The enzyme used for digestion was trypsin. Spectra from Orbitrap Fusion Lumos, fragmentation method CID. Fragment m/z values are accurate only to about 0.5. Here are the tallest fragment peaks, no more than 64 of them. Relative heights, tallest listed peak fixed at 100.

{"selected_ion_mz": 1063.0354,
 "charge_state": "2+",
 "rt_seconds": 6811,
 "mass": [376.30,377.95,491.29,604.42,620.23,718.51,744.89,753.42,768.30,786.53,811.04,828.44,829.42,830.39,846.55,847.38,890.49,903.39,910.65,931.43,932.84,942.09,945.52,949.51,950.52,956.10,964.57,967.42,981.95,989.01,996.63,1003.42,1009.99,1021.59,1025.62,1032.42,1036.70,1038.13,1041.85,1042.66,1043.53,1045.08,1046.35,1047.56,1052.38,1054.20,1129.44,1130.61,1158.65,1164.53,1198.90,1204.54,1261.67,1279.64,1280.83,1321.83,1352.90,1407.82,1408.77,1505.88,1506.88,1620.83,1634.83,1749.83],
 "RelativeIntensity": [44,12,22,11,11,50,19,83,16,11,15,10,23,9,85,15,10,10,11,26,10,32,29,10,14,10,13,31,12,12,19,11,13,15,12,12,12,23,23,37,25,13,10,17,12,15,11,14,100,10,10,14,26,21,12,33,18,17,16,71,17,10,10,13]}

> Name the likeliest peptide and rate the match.
ELFDDPSYVNVQNLDK[TMT6plex] [secure, 99%]

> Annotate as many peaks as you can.
376.30 = y1+; 491.29 = y2+; 604.42 = y3+; 718.51 = y4+; 846.55 = y5+; 945.52 = y6+; 1158.65 = y8+; 1321.83 = y9+; 1408.77 = y10+; 1505.88 = y11+; 753.42 = y11++; 1620.83 = y12+; 811.04 = y12++; 942.09 = y14++; 620.23 = b5+; 967.42 = b8+; 1279.64 = b11+; 1407.82 = b12+; 1634.83 = b14+; 1749.83 = b15+; 828.44 = y5-H2O+; 829.42 = y5-NH3+; 1042.66 = y7-NH3+; 949.51 = b8-H2O+; 1261.67 = b11-H2O+; 1054.20 = precursor-H2O++; 830.39 = y5-NH3+ M+1; 847.38 = y5+ M+1; 1043.53 = y7-NH3+ M+1; 1280.83 = b11+ M+1; 1506.88 = y11+ M+1

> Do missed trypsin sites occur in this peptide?
Zero missed sites.

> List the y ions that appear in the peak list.
y1, y2, y3, y4, y5, y6, y8, y9, y10, y11, y12 and y14.

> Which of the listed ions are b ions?
b5, b8, b11, b12, b14 and b15.

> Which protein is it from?
SHC-transforming protein 1 (SHC1, P29353), residues 420 to 435.